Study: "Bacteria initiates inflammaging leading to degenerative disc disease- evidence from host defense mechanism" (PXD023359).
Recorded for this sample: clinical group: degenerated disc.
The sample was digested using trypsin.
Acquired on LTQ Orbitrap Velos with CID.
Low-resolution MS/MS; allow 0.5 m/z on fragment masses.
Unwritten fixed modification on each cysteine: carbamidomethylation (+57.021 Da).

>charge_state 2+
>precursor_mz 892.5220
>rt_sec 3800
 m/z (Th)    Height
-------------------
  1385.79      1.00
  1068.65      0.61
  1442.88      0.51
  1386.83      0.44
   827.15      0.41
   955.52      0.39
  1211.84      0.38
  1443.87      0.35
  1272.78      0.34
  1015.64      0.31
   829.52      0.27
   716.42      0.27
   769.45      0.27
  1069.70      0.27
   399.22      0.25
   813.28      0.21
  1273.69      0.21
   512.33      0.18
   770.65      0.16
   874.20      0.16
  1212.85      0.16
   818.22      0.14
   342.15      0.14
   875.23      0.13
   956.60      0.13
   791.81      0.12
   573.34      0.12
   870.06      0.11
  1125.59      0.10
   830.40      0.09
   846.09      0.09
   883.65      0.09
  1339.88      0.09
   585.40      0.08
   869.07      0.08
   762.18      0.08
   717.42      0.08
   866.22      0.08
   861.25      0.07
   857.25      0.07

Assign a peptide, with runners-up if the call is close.
TTIEKPVWLGFLGPII
How sure: 0.99

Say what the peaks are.
342.15 y3; 399.22 y4; 512.33 y5; 716.42 y7; 829.52 y8; 1015.64 y9; 1211.84 y11; 1339.88 y12; 791.81 y14^2; 573.34 b5; 769.45 b7; 955.52 b8; 1068.65 b9; 1125.59 b10; 1272.78 b11; 1385.79 b12; 1442.88 b13; 827.15 b15^2; 883.65 precursor-H2O^2; 717.42 y7 isotope; 770.65 b7 isotope; 830.40 y8 isotope; 956.60 b8 isotope; 1069.70 b9 isotope; 1212.85 y11 isotope; 1273.69 b11 isotope; 1386.83 b12 isotope; 1443.87 b13 isotope

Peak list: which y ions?
y3, y4, y5, y7, y8, y9, y11, y12 and y14.

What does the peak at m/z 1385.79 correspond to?
Peak m/z 1385.79 -> b12: the first 12 residues (TTIEKPVWLGFL), charge 1+.

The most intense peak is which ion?
m/z 1385.79 is identified as b12, representing the first 12 residues (TTIEKPVWLGFL), charge 1+.

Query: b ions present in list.
b5, b7, b8, b9, b10, b11, b12, b13 and b15.